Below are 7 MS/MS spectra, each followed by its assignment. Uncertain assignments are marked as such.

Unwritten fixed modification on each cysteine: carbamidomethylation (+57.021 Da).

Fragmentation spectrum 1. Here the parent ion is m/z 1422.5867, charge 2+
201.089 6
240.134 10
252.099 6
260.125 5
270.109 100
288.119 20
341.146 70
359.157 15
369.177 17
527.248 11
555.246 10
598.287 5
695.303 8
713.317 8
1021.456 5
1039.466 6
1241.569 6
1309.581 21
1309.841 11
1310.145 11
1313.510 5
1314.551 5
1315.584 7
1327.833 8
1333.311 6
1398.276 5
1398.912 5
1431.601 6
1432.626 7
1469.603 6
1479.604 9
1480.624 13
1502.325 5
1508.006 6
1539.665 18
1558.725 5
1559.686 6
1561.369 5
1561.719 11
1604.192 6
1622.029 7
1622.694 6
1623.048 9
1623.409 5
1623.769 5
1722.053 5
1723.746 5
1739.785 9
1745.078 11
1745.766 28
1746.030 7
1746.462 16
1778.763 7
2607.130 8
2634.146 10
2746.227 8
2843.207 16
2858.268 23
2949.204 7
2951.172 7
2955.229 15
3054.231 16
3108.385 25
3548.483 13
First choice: ENMAQESSIQEQGVTSNTSDSESSS(ph)K(+4) [15%]; or ENMAQESSIQEQGVTSNTSDSESS(ph)SK(+4) [10%]; or ENMAQESSIQEQGVTSNTSDSES(ph)SSK(+4) [10%]; or ENMAQESSIQEQGVTSNTSDS(ph)ESSSK(+4) [5%]
Precursor neutral mass: 2843.159 Da
Peaks accounted for for the first candidate: 1432.63 [b13] | 1469.60 [y14] | 1313.51 [y12]

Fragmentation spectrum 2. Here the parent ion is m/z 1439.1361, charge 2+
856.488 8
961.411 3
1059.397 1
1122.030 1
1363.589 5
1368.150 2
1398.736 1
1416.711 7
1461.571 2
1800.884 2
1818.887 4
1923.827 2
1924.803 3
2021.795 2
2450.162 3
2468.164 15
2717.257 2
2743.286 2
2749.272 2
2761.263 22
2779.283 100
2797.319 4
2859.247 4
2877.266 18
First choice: GNAS(ph)PGAATHDSLSDYGPQDSR(+6)PTPMR(+6) [60%]
Precursor neutral mass: 2876.258 Da
Peaks accounted for: 2877.27 [p] | 2468.16 [y23] | 856.49 [y7] | 1416.71 [y12] | 1363.59 [b15-H3PO4] | 1818.89 [y16] | 961.41 [b11-H3PO4] | 2450.16 [y23-H2O] | 1923.83 [b20-H3PO4] | 2021.80 [b20] | 1461.57 [b15] | 1800.88 [y16-H2O] | 1059.40 [b11] | 1122.03 [y20^2]

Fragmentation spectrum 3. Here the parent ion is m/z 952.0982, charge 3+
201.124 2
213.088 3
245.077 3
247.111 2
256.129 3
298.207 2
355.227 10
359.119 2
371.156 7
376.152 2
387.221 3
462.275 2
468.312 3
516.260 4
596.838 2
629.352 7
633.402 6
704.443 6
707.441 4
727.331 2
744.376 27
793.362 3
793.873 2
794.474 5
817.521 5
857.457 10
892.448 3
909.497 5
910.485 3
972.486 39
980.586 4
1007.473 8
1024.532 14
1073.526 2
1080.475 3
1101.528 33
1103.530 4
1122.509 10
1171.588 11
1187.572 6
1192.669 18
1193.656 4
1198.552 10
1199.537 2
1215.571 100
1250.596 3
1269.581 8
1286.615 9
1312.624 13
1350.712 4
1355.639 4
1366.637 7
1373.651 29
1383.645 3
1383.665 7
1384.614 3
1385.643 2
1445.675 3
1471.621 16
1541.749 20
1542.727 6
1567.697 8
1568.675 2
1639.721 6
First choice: R(+6)SHELDIDENPASDFDDSGS(ph)LLGFK(+4) [85%]; or R(+6)SHELDIDENPASDFDDS(ph)GSLLGFK(+4) [15%]
PTMs: a heavy SILAC label on R1, phosphorylation on S20 and a SILAC label on K25; Cleavages seen: 18 of 24; From protein: Trimethylguanosine synthase (TGS1, Q96RS0); Precursor neutral mass: 2853.273 Da
Peaks accounted for for the first candidate: 1215.57 [b10] | 972.49 [b8] | 1101.53 [b9] | 1373.65 [y13-H3PO4] | 744.38 [b6] | 1541.75 [y15-H3PO4] | 1471.62 [y13] | 1024.53 [y10-H3PO4] | 1312.62 [b11] | 1171.59 [y11-H3PO4] | 1122.51 [y10] | 857.46 [b7] | 1198.55 [b10-NH3] | 355.23 [y3] | 1286.62 [y12-H3PO4] | 1567.70 [b14-H2O] | 1269.58 [y11] | 1007.47 [y9] | 1383.67 [b12] | 371.16 [int(PASD)] | 629.35 [b5] | 1366.64 [b12-NH3] | 1187.57 [a10] | 1639.72 [y15] | 909.50 [y9-H3PO4] | 794.47 [y8-H3PO4] | 707.44 [y7-H3PO4] | 516.26 [b4] | 256.13 [int(PAS)] | 1384.61 [y12] | 892.45 [y8] | 793.36 [b14^2] | 468.31 [y4] | 387.22 [b3] | 245.08 [int(DE)] | 298.21 [y2] | 359.12 [int(DEN)] | 1073.53 [a9] | 1568.68 [b14-NH3] | 727.33 [b13-NH3^2]

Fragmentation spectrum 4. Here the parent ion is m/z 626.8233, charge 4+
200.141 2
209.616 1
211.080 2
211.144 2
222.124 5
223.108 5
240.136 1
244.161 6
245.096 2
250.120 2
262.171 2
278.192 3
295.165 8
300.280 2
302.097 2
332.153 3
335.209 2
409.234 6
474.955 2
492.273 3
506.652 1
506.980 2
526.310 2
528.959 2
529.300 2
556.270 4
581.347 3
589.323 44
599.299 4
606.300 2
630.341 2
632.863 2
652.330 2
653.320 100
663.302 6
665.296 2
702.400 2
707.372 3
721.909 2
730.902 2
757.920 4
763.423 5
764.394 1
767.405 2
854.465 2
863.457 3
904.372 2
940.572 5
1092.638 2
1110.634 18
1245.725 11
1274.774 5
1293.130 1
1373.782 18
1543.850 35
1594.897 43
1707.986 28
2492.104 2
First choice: GDEK(+4)PVASVR(+6)PVQST(ph)PIPM(ox)MPR(+6) [55%]; or GDEK(+4)PVASVR(+6)PVQS(ph)TPIPM(ox)MPR(+6) [35%]
From protein: Helicase ARIP4 (RAD54L2, Q9Y4B4); Precursor neutral mass: 2503.264 Da
Peaks accounted for for the first candidate: 653.32 [y5] | 589.32 [y5-CH4SO] | 1543.85 [b15-H3PO4] | 1373.78 [b13] | 1245.73 [b12] | 244.16 [int(EK(+4)-H2O)] | 409.23 [y3] | 556.27 [y4] | 278.19 [y2] | 492.27 [y4-CH4SO] | 863.46 [y7] | 262.17 [int(EK(+4))] | 302.10 [b3] | 630.34 [b6] | 721.91 [b14-H2O^2] | 730.90 [b14^2] | 211.14 [int(PI)] | 245.10 [int(PM(ox))]

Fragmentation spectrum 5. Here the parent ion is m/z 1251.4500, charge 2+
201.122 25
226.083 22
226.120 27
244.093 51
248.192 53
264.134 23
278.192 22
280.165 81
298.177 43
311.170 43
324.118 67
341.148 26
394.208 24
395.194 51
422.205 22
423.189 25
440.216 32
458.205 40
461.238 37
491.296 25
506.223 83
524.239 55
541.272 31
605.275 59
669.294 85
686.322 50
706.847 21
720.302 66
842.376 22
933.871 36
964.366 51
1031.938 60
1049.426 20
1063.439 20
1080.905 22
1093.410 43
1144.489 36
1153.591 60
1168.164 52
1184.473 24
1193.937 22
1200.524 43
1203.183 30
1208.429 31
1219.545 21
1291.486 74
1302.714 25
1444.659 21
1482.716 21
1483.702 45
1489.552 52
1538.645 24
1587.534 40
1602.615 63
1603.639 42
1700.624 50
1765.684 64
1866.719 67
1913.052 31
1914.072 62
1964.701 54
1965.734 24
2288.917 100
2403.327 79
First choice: QDPVTYIS(ph)ET(ph)DEEDDFM(ox)CK(+4) [99%]
PTMs: phosphorylation on S8, phosphorylation on T10, oxidation on M17 and a SILAC label on K19; Cleavages seen: 9 of 18; From protein: Replication factor C subunit 1 (RFC1, P35251); Precursor neutral mass: 2500.885 Da
Peaks accounted for: 280.17 [int(PVT-H2O)] | 1291.49 [y10-H3PO4] | 324.12 [b3-NH3] | 720.30 [y5] | 605.28 [y4] | 524.24 [b5-NH3] | 244.09 [b2] | 964.37 [y7] | 686.32 [b6-H2O] | 298.18 [int(PVT)] | 311.17 [y2] | 1093.41 [y8] | 458.21 [y3] | 1587.53 [y12-H3PO4] | 461.24 [int(PVTY)] | 440.22 [b4] | 541.27 [y4-CH4SO] | 341.15 [b3] | 423.19 [b4-NH3] | 394.21 [y3-CH4SO] | 226.08 [b2-H2O] | 422.21 [b4-H2O]

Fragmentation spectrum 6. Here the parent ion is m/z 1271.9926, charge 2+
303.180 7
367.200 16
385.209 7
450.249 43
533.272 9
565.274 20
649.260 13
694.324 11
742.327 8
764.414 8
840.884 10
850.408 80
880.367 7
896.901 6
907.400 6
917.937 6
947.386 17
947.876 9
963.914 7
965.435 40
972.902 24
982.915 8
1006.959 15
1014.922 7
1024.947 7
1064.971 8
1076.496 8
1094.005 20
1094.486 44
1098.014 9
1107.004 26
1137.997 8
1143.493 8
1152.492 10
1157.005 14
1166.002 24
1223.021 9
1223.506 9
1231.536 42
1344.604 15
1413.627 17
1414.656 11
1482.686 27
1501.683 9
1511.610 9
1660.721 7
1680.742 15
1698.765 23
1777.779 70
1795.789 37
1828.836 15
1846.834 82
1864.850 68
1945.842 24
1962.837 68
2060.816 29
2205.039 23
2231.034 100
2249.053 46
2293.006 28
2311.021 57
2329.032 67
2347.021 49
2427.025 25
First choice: DWSQNM(ox)YFNCSEDNPS(ph)R(+6)ER(+6) [60%]
Precursor neutral mass: 2541.971 Da
Peaks accounted for: 850.41 [y6] | 1094.49 [y8] | 965.44 [y7] | 947.88 [y14-H2O^2] | 1223.02 [p-H3PO4^2]

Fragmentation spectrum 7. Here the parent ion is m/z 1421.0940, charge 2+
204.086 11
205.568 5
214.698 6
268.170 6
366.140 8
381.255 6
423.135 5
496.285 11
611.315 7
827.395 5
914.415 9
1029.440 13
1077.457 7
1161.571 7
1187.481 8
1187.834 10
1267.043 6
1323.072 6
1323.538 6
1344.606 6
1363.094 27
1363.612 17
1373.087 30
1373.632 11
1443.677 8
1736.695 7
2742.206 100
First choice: LVFDDFCDSSNVS(ph)NK(+4)DSSEDDISR(+6) [50%]; or LVFDDFCDS(ph)SNVSNK(+4)DSSEDDISR(+6) [20%]; or LVFDDFCDSS(ph)NVSNK(+4)DSSEDDISR(+6) [20%]
From protein: ORC ubiquitin ligase 1 (OBI1, Q5W0B1); Precursor neutral mass: 2840.173 Da
Peaks accounted for for the first candidate: 1029.44 [y9] | 496.29 [y4] | 914.42 [y8] | 1443.68 [y13-H3PO4] | 1161.57 [y10] | 1077.46 [y19-H3PO4^2] | 611.32 [y5] | 268.17 [y2] | 1344.61 [y12-H3PO4] | 381.26 [y3] | 827.40 [y7] | 423.14 [int(DFC)]

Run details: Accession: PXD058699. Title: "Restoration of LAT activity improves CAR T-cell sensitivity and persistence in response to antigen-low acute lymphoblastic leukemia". Organism: Homo sapiens. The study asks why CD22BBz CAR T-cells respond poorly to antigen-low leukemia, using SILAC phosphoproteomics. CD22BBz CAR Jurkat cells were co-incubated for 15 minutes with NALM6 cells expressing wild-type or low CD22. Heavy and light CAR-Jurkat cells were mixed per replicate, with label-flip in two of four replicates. The proteins underwent trypsin digestion. Acquisition was done on Q Exactive HF-X. Fragments with a clear isotope pattern were recalculated as singly charged ions.